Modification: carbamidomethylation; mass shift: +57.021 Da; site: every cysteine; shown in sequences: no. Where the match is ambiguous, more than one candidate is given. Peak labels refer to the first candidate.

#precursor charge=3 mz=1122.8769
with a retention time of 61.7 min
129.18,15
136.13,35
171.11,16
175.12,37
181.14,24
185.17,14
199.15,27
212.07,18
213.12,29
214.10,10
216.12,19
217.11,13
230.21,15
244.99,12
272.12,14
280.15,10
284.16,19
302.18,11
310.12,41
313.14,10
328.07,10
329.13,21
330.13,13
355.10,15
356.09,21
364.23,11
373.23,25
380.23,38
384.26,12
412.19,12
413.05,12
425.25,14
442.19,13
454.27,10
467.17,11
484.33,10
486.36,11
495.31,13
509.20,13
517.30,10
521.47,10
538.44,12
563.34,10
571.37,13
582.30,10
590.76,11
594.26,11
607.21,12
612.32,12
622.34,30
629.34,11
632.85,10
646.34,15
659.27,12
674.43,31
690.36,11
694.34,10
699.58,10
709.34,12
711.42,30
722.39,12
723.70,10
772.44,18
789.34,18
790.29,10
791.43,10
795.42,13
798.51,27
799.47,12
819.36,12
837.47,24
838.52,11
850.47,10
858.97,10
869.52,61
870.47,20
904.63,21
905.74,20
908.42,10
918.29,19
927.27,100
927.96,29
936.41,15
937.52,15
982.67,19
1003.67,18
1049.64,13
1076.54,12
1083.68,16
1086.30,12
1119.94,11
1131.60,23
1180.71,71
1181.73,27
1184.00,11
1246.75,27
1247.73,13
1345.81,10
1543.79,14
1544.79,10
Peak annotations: [(175.12, "y1 +R"), (272.12, "y2 +P"), (711.42, "y6"), (798.51, "y7 +S"), (869.52, "y8 +A"), (982.67, "y9 +I"), (1083.68, "y10 +T"), (1180.71, "y11 +P"), (380.23, "b3 +LEH"), (622.34, "b5 +LE"), (709.34, "b6 +S"), (837.47, "b7 +Q"), (1049.64, "b9 +VL"), (136.13, "immonium Y"), (799.47, "y7 M+1"), (838.52, "b7 M+1"), (870.47, "y8 M+1"), (1181.73, "y11 M+1")]
Candidate sequences: {"LEHLESQVLDEQTYQEDEPTIASPVGWPR": "very strong, 98%"}
Modifications: none | Share of listed intensity explained: 28% | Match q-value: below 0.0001 | Taxon: Mus musculus | Observed mass: 3365.609 Da

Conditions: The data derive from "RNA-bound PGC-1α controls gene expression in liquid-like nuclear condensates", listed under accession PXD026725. Source organism: Mus musculus. C2C12 myotube nuclear extracts incubated with His-tagged PGC-1α CTD (or no bait), RNase A or RNasin pretreatment; His pull-down, TCA precipitation, trypsin digest, C18 cleanup; nanoLC-MS/MS DDA on Orbitrap Fusion Lumos; Progenesis export. Enzyme used for proteolysis: trypsin. Fragment m/z values are accurate only to about 0.5.